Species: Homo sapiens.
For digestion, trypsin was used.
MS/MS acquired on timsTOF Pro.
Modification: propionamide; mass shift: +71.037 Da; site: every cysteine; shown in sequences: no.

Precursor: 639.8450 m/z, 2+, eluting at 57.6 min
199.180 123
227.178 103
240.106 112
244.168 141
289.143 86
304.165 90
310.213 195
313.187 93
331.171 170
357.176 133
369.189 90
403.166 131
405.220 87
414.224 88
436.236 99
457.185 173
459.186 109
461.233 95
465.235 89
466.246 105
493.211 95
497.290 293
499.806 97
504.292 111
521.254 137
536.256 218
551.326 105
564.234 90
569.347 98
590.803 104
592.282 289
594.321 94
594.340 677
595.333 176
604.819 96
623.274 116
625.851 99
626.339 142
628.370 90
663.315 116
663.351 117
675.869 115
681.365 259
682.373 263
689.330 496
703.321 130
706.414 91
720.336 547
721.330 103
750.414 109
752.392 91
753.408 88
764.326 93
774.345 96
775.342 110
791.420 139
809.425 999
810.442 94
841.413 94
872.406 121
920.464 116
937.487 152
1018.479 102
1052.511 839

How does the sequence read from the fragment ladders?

Charge 2+ and m/z 639.8450 put the neutral mass of the precursor at 1277.675 Da.

y series, reading in from the C-terminus, initial value water plus a proton (19.018):
y ion 497.290: +478.272 = a gap that this step does not resolve
y ion 594.340: +97.050 = P
y ion 681.365: +87.025 = S
y ion 752.392: +71.027 = A
y ion 809.425: +57.033 = G
y ion 937.487: +128.062 = Q
y ion 1052.511: +115.024 = D
What remains between the final y ion and the whole peptide (MH+)? 226.17 = a gap consistent with L/I + L/I

Putting the steps together: [226.17 Da]DQGASP[478.272 Da]. This is not a full sequence.

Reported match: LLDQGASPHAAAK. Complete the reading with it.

LL accounts for the 226.17 gap (calc. 226.168).
HAAAK accounts for the 478.272 gap (calc. 478.265).
Whole peptide: calculated 1277.673 Da, measured 1277.675.

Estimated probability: 99%
Interpreted peaks: y5 = 497.290 | y6 = 594.340 | y7 = 681.365 | y8 = 752.392 | y9 = 809.425 | y9 2+ = 405.220 | y10 = 937.487 | y11 = 1052.511 | b2 = 227.178 | y7-H2O = 663.351 | y9-H2O = 791.420 | y10-NH3 = 920.464 | a2 = 199.180 | internal-LDQ = 357.176